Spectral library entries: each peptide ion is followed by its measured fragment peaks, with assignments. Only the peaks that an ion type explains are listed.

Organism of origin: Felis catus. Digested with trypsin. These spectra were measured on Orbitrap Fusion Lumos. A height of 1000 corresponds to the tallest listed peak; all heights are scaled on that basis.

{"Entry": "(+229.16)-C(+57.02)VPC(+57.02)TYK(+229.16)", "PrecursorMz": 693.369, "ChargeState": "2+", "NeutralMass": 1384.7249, "mz": [230.170,359.137,362.205,376.275,390.200,449.237,461.273,489.268,539.338,640.385,746.353,800.416,819.404,847.397,897.465,982.470,996.533,1010.461], "intensity": [585,21,178,224,718,19,257,395,92,140,22,124,36,54,1000,26,184,32], "label": ["cleaved tag","int. PC(+57.02)T","a1","y1","b1","y5++","a2","b2","y2","y3","b4","y4","a5","b5","y5","a6","y6","b6"]}
How sure: 0.99

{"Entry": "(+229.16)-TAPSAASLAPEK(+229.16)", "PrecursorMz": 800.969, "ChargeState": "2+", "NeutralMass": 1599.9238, "mz": [230.169,331.217,376.275,402.254,602.370,657.378,673.406,728.412,791.969,815.443,873.530,928.532,944.558,999.564,1199.681], "intensity": [1000,356,482,676,722,252,216,157,144,192,121,161,162,375,461], "label": ["cleaved tag","b1","y1","b2","y3","b5","y4","b6","parent-H2O++","b7","y6","b8","y7","b9","y10"]}
How sure: 0.99

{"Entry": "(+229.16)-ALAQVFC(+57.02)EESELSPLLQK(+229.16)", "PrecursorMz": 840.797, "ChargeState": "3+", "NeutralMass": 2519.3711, "mz": [102.055,120.080,133.043,183.148,211.143,230.169,243.134,290.080,301.205,376.275,414.285,419.122,485.328,504.333,613.385,617.415,712.453,730.505,827.552,859.521,914.584,1019.553,1027.665,1148.579], "intensity": [85,301,192,159,119,402,89,168,114,451,201,165,214,533,670,346,975,102,1000,708,439,249,117,154], "label": ["imm. E","imm. F","imm. C(cam)","int. PL-CO","int. PL","cleaved tag","int. EL","int. C(+57.02)E","b1","y1","b2","int. C(+57.02)EE","b3","y2","b4","y3","b5","y4","y5","b6","y6","b7","y7","b8"]}
How sure: 0.99